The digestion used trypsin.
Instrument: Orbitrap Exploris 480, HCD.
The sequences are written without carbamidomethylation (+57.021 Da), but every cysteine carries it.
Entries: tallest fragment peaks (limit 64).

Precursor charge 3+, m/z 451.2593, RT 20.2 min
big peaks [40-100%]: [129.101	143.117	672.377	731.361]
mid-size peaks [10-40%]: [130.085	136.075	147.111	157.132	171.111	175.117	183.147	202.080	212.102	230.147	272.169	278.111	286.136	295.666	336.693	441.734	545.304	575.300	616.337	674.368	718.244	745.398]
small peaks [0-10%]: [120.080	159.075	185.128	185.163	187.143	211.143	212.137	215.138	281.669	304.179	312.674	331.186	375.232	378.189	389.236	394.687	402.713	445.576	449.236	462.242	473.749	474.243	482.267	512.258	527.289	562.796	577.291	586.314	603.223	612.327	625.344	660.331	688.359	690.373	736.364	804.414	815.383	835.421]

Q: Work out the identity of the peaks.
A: 129.101 y1-H2O; 130.085 y1-NH3; 147.111 y1; 211.143 b2-NH3; 295.666 b5-NH3++; 304.179 b5++; 331.186 b6-NH3++; 389.236 y3; 441.734 y8++; 445.576 prec-NH3+++; 473.749 b9-NH3++; 482.267 b9++; 562.796 y10++; 575.300 y5; 612.327 y11++; 674.368 y6; 745.398 y7

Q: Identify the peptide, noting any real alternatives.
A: KVIEHAVADLEK, 0.99